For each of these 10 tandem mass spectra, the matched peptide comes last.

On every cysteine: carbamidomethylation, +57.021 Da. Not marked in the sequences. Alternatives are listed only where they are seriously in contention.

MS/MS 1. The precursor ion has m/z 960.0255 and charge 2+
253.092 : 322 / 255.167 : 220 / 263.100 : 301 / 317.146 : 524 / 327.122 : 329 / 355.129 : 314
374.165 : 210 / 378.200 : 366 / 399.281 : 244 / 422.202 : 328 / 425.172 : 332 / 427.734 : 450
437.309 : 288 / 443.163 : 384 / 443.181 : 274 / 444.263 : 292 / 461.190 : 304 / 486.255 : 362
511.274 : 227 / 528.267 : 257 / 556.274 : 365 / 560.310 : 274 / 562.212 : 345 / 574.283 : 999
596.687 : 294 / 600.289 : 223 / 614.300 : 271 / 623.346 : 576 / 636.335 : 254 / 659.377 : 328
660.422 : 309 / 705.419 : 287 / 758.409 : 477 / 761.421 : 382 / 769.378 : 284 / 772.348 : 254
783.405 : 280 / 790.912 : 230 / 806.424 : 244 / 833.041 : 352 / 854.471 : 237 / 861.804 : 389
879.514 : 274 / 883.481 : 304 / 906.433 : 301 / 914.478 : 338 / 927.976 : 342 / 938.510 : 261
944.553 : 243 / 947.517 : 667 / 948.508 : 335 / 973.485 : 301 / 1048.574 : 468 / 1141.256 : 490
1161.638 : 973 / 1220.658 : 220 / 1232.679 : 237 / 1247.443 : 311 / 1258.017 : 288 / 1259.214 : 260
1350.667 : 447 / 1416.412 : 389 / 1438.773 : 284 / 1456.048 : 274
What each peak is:
443.181 b6-H2O
556.274 b7-H2O
574.283 b7
758.409 b9
761.421 y6
947.517 y7
1048.574 y8
1161.638 y9
1232.679 y10
Suggested sequence: SSGSAALLALTWTCLLVR
Match probability: 90%

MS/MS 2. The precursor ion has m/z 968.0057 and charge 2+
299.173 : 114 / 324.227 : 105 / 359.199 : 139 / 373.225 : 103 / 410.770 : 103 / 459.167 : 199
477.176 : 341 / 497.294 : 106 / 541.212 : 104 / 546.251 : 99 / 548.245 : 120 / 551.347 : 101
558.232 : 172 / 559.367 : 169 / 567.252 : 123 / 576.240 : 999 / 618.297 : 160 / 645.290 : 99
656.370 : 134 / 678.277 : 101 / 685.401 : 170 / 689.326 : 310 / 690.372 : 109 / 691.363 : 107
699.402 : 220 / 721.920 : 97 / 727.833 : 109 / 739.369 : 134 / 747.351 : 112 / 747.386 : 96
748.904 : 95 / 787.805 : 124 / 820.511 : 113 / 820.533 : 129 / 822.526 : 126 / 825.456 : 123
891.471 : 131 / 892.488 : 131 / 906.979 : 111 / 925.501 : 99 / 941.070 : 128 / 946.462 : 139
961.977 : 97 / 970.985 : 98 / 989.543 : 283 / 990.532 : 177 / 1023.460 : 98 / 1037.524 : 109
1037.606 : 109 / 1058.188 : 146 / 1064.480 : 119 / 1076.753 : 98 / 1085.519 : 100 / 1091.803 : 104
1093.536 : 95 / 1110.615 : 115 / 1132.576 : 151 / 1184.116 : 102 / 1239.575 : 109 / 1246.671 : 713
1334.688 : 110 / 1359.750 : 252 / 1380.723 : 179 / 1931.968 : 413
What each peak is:
359.199 y3
459.167 b4-H2O
477.176 b4
548.245 a5
558.232 b5-H2O
576.240 b5
689.326 b6
690.372 y6
946.462 b9
989.543 y9
1132.576 b11
1246.671 y12
1359.750 y13
Suggested sequence: SCTQVIGSLVSLSMLSPR
Match probability: 90%

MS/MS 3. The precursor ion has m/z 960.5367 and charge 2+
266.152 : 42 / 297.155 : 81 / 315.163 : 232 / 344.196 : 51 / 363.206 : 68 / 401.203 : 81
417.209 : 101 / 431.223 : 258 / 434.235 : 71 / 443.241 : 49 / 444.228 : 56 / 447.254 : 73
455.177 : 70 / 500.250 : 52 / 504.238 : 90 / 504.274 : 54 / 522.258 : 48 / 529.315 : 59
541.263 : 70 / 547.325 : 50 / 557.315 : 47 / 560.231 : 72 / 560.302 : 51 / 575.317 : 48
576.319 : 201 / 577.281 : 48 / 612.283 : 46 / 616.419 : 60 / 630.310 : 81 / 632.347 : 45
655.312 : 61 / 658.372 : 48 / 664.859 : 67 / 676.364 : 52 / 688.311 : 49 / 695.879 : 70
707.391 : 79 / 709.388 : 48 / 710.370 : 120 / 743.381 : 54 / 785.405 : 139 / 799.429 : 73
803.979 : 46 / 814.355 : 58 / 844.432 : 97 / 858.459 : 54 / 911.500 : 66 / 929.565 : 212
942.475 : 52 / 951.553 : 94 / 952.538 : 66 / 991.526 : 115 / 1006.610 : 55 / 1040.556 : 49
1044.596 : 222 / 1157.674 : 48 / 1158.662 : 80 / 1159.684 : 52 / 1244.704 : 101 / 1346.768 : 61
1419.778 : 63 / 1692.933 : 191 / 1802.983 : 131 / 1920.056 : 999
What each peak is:
297.155 b3-H2O
315.163 b3
444.228 b4-H2O
547.325 a5
575.317 b5
676.364 b6
929.565 y8
1044.596 y9
1157.674 y10
1244.704 y11
1692.933 y15
1802.983 y16-H2O
1920.056 prec
Suggested sequence: VQSFLTSLDGEKLELLK
Match probability: 90%

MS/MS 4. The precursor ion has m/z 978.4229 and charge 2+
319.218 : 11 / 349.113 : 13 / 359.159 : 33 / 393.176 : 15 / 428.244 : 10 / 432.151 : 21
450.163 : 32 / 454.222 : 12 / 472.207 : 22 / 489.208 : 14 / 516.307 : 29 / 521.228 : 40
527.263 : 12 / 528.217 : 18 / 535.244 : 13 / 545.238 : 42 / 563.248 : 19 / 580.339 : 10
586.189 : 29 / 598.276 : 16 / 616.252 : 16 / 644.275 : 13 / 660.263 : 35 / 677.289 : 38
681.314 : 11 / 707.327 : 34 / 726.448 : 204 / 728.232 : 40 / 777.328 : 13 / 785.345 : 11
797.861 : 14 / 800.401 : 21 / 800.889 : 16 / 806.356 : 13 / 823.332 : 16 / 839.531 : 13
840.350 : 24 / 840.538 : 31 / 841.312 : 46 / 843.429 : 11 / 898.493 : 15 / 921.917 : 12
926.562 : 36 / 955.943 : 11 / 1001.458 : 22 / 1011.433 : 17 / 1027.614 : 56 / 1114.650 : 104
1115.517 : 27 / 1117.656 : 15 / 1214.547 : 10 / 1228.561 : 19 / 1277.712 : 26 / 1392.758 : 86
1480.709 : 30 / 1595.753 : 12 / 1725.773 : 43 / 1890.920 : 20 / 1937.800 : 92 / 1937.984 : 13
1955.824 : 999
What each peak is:
521.228 y5
616.252 b10-H2O++
660.263 b11-NH3++
707.327 y7
728.232 b6
797.861 y14++
841.312 b7
1001.458 y9
1115.517 y10
1725.773 y15
Suggested sequence: DDMDHNLNFFSVSSDGR
Match probability: 90%

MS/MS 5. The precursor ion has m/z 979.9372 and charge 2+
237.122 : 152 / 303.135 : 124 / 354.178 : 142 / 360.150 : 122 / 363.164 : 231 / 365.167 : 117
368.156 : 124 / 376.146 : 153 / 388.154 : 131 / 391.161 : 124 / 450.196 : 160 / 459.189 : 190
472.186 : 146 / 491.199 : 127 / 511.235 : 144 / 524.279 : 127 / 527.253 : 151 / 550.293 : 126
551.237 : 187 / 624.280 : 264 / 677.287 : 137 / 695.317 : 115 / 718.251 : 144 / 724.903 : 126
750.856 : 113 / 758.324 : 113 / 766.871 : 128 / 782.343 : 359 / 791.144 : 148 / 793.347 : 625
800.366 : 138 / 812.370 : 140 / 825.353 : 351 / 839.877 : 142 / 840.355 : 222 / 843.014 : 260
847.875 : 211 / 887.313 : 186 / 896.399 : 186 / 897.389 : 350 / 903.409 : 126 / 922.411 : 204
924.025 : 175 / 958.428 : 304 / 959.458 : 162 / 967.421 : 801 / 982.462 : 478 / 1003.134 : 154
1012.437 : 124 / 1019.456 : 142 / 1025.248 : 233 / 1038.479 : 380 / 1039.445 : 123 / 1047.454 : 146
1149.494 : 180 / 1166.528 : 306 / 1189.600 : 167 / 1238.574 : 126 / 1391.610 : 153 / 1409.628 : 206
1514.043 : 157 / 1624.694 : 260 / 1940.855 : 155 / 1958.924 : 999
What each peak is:
237.122 a2
363.164 internal-YAQ
450.196 internal-YAQS
551.237 b5
793.347 b8
812.370 y15++
825.353 y6
847.875 y16++
896.399 y7
903.409 b9-H2O
967.421 y8
1038.479 y9
1149.494 y10-NH3
1166.528 y10
1391.610 y13-NH3
Suggested sequence: TYAQSGNAQAAATCEYPR
Match probability: 90%

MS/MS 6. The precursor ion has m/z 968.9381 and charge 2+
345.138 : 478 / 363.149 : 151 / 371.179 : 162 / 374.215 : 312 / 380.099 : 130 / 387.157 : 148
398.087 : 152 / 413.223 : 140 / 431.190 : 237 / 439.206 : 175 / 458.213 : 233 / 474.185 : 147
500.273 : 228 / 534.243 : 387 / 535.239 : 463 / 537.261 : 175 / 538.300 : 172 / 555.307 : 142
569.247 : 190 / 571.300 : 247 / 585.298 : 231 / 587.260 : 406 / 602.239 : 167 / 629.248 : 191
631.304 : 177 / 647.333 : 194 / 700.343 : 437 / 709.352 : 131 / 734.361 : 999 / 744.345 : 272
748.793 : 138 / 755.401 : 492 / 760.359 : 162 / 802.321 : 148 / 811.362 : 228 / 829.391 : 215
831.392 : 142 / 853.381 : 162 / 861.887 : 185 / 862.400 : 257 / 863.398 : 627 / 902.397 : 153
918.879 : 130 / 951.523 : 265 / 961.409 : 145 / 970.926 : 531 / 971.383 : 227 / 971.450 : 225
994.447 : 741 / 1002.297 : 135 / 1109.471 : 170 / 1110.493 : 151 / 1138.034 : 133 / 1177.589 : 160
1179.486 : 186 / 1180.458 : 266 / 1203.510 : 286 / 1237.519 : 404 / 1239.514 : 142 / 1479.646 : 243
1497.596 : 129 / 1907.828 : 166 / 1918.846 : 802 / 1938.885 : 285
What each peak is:
345.138 b3
374.215 y3
458.213 b4
534.243 y4
569.247 b5-H2O
587.260 b5
647.333 y5
700.343 b6
734.361 y6
811.362 b7-H2O
829.391 b7
863.398 y7
994.447 y8
1203.510 b10
1237.519 y10
1479.646 y12
Suggested sequence: SQELELENMESICQAR
Match probability: 99%

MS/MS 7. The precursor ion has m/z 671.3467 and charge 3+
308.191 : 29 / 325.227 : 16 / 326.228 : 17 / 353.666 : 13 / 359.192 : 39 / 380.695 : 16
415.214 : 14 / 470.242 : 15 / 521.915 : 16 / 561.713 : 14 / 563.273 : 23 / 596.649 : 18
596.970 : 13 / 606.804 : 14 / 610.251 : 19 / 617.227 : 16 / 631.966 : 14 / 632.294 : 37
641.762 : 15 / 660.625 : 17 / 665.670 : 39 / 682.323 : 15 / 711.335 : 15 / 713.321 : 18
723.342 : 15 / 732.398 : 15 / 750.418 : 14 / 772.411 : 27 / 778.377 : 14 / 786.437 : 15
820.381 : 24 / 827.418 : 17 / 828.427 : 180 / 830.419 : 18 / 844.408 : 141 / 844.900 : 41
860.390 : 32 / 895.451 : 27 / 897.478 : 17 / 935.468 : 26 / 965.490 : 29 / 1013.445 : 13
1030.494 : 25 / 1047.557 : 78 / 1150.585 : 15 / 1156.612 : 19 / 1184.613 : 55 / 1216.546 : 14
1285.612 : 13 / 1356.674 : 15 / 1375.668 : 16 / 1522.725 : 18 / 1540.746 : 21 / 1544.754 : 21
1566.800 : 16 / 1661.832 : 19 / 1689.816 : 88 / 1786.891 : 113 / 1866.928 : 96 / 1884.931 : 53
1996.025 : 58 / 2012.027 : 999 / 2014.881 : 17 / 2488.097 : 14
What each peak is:
308.191 b3-NH3
325.227 b3
359.192 y3
470.242 internal-PVCL
610.251 internal-PFSDY
665.670 prec-NH3+++
682.323 internal-PVCLPD
827.418 b14++
828.427 y7
844.408 y14++
965.490 y8
1047.557 b9
1156.612 a10
1184.613 b10
1356.674 y11
1522.725 b13-H2O
1540.746 b13
1786.891 y15
1866.928 y16-NH3
2012.027 prec
Suggested sequence: KPVPFSDYIHPVCLPDK
Match probability: 90%

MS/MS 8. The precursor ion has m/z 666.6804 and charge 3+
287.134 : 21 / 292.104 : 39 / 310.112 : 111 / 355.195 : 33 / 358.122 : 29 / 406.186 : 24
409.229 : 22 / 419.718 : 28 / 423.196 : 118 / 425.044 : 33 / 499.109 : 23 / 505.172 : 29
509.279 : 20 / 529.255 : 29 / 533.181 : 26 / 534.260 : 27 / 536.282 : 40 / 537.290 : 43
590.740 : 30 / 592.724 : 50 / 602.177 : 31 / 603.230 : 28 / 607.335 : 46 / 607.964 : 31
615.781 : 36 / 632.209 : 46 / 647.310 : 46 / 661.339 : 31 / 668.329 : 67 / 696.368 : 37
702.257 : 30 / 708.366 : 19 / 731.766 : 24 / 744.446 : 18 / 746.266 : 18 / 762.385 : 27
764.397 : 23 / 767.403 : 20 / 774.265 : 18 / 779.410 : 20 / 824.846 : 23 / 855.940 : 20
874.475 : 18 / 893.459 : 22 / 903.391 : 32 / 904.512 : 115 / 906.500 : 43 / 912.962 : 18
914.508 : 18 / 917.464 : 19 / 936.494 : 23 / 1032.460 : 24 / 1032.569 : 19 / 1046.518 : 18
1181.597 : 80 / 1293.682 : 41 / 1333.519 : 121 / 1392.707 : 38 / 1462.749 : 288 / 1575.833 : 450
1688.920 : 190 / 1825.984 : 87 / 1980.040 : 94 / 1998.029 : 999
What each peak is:
287.134 internal-ATN
292.104 b3-H2O
310.112 b3
355.195 y6++
423.196 b4
536.282 b5
708.366 b7
779.410 y14-H2O++
917.464 y8-NH3
1046.518 b10-H2O
1462.749 y13
1575.833 y14
1688.920 y15
1825.984 y16
1998.029 prec
Suggested sequence: GDHLLATNLEPQRPSHGR
Match probability: 90%

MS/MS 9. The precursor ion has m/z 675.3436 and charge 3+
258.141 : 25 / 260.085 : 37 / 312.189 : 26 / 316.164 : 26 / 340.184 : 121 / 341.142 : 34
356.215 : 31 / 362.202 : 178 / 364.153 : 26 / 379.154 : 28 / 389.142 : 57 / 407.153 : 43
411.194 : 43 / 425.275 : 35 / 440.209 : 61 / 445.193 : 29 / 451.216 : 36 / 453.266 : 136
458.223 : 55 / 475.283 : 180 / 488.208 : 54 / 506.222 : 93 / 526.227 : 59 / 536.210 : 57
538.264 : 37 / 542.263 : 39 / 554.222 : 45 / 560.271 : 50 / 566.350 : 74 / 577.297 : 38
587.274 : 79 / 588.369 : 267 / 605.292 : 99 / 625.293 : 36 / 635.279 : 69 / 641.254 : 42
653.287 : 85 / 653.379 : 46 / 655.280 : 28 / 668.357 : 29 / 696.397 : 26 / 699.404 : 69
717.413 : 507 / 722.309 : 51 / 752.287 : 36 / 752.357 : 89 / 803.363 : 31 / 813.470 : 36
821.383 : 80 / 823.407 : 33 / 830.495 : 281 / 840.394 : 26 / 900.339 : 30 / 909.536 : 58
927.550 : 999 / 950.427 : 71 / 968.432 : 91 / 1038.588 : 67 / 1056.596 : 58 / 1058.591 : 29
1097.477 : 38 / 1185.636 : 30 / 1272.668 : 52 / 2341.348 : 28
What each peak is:
258.141 y2-NH3
260.085 internal-DGS
340.184 internal-EPL
356.215 internal-LEL
362.202 y3
407.153 internal-DGSF
440.209 b5-H2O
453.266 internal-PLEL
458.223 b5
475.283 y4
566.350 internal-PLELL
577.297 a6
587.274 b6-H2O
588.369 y5
605.292 b6
699.404 y6-H2O
717.413 y6
752.357 b7
813.470 y7-NH3
821.383 b8-H2O
830.495 y7
909.536 y8-H2O
927.550 y8
950.427 b9-H2O
968.432 b9
1038.588 y9-H2O
1056.596 y9
1097.477 b10
1185.636 y10
1272.668 y11
Suggested sequence: VVDGSFFSEEPLELLSQK
Match probability: 99%

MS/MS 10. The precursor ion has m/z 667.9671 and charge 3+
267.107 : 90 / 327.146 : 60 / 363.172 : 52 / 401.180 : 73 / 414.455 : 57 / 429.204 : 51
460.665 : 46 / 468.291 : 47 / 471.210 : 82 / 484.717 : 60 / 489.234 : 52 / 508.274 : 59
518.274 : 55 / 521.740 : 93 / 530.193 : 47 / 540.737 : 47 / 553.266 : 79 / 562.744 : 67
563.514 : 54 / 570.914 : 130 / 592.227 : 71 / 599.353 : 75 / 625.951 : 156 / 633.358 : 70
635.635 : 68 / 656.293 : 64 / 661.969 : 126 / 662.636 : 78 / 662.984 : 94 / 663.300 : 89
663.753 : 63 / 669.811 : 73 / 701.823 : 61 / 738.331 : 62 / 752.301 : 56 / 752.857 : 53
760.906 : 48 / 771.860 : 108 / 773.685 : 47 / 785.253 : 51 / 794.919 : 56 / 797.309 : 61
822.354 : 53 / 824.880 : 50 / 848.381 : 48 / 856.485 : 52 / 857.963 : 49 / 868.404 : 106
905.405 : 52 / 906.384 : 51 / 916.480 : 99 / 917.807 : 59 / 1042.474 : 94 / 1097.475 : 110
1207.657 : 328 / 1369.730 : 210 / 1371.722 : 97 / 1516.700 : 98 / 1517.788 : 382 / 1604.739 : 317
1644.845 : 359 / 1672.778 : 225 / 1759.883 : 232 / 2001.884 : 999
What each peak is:
267.107 b2
521.740 y8++
540.737 b9-NH3++
661.969 prec-H2O+++
701.823 y11++
738.331 b12-NH3++
868.404 y14++
905.405 y7
1042.474 y8
1097.475 b9
1604.739 y13
2001.884 prec
Suggested sequence: EHMTTNVFHFTFM[Oxidation]SEK
Match probability: 90%

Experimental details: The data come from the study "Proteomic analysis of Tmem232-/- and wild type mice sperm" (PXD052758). Organism of origin: Mus musculus. Digestion enzyme: trypsin. The peptides were measured on timsTOF Pro. Peaks come from MaxQuant's processed lists, in which most multiply charged fragments are given as 1+.